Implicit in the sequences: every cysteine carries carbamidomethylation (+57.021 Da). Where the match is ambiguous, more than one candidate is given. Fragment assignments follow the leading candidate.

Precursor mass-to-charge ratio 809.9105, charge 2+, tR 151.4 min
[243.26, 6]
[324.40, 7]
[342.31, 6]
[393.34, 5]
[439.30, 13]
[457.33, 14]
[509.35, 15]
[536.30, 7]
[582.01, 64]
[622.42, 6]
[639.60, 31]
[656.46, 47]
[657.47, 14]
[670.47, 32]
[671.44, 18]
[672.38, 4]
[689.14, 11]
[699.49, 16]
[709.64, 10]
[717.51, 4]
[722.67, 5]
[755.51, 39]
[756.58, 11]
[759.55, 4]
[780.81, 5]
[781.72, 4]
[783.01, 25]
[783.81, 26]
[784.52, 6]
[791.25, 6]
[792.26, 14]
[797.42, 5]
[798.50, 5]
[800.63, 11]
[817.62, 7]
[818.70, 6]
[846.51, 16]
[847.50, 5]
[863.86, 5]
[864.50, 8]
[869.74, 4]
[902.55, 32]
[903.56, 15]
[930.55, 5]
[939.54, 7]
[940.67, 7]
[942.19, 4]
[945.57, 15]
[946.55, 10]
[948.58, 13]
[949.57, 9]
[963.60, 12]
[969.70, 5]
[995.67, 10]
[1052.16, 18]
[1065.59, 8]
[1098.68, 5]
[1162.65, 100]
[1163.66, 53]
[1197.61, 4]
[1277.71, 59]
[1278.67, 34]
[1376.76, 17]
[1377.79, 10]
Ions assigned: 509.35 y5; 656.46 y6; 755.51 y7; 902.55 y8; 1065.59 y9; 1162.65 y10; 582.01 y10^2+; 1277.71 y11; 639.60 y11^2+; 1376.76 y12; 689.14 y12^2+; 243.26 b2; 342.31 b3; 457.33 b4; 717.51 b6; 864.50 b7; 963.60 b8; 1197.61 b10; 324.40 b3-H2O; 439.30 b4-H2O; 536.30 b5-H2O; 699.49 b6-H2O; 846.51 b7-H2O; 945.57 b8-H2O; 657.47 y6 13C; 756.58 y7 13C; 903.56 y8 13C; 946.55 b8-H2O 13C; 1163.66 y10 13C; 1278.67 y11 13C; 1377.79 y12 13C
Peptide: ELVDPYFVFSFAGK
ID confidence: 99%
Modifications: none
Elemental formula: C80H111N15O21
Bond coverage: 9 of 13
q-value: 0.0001
Observed mass: 1617.806 Da
Residues whose order the peaks leave open: E1-L2, F11-K14

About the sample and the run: The sample material stems from Magallana gigas. Recorded for this sample: material: gill mitochondria; extract: phosphoprotein-enriched mitochondrial proteins. The peptides come from proteins digested with trypsin. Fragment ions were generated by CID. Fragment m/z values are accurate only to about 0.5.